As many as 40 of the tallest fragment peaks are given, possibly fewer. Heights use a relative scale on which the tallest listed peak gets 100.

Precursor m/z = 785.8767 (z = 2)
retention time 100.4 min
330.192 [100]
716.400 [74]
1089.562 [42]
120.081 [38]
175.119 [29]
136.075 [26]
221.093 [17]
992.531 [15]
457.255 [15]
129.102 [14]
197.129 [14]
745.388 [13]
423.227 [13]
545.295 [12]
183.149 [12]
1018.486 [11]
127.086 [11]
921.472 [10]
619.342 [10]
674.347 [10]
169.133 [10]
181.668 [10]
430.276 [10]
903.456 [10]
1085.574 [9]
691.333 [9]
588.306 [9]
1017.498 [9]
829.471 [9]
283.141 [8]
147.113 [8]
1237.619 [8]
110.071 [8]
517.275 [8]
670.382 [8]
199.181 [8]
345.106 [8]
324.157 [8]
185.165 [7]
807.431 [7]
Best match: NDDSFYLPPEVFK
Probability correct: 99%
Next best: n/a
Modified residues: none; Elemental formula: C74H103N15O23; Error: +2.4 ppm; Explained intensity: 32%; Protein's organism: Mycobacterium tuberculosis; Observed mass: 1569.739 Da; Order not shown by the fragments: N1-D3, S4-F5, P9-F12
Marked peaks:
716.400	y6
120.081	imm F
136.075	imm Y
992.531	y8
129.102	y1-18
619.342	y5
829.471	y7
147.113	y1
345.106	b3
324.157	internal PPE

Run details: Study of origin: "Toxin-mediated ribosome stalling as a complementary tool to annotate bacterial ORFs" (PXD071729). The material is from Mycobacterium tuberculosis H37Rv. Cleavage enzyme: trypsin. Analysis was carried out on Orbitrap Eclipse.